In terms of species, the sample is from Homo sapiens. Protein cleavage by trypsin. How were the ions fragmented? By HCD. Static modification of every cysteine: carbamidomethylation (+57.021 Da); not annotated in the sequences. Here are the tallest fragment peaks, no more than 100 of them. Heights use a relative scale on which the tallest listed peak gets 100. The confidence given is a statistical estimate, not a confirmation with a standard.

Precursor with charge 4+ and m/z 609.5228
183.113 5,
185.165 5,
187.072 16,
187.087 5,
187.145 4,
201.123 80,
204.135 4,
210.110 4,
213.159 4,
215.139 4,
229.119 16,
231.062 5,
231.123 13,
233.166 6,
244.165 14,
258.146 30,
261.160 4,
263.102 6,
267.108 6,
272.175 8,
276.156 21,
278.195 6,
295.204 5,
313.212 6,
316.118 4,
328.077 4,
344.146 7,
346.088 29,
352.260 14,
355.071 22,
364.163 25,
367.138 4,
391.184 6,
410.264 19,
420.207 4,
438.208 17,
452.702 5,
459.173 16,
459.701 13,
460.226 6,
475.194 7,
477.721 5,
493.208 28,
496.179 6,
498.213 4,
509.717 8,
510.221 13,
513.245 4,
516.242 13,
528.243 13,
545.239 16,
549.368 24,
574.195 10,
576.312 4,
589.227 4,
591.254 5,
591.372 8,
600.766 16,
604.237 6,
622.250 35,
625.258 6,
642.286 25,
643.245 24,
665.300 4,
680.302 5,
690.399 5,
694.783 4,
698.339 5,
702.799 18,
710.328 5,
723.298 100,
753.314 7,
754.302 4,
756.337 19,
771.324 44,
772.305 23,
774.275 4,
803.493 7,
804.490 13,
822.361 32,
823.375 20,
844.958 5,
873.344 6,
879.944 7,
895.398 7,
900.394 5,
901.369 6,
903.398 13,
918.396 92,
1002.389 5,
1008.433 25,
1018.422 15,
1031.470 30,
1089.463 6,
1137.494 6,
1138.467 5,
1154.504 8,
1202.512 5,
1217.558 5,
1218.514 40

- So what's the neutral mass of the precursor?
  It comes to 2434.062 Da, via (m/z − 1.00728) × 4.

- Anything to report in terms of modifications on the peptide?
  Yes, the peptide carries oxidation on M5.

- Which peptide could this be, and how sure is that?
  {"VKHEM[Oxidation]DFDAEWLFENHDEK": "99%"}

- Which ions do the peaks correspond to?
  187.09	y_3-18^2
258.15	y_2-18
276.16	y_2
367.14	internal-NHD
391.18	y_3
459.70	y_7^2
496.18	internal-ENHD
509.72	b_8^2
510.22	y_4-18
516.24	y_8^2
528.24	y_4
545.24	b_9^2
600.77	y_9-17^2
625.26	y_5-17
642.29	y_5
665.30	y_10-17^2
702.80	b_11^2
753.31	y_6-18
754.30	y_6-17
756.34	b_6
771.32	y_6
900.39	y_7-18
901.37	y_7-17
903.40	b_7
918.40	y_7
1018.42	b_8
1031.47	y_8
1089.46	b_9
1154.50	b_10-64
1217.56	y_9
1218.51	b_10
Looks chimeric with: DIDDDLEGEVTEECGK, charge 3, m/z 608.59; its peaks: y_2 204.14, b_2 229.12, b_3 344.15, y_3 364.16, b_4 459.17, y_4 493.21, y_5 622.25, y_6 723.30, y_7 822.36, b_8 873.34, b_9 1002.39, y_9 1008.43, b_11 1202.51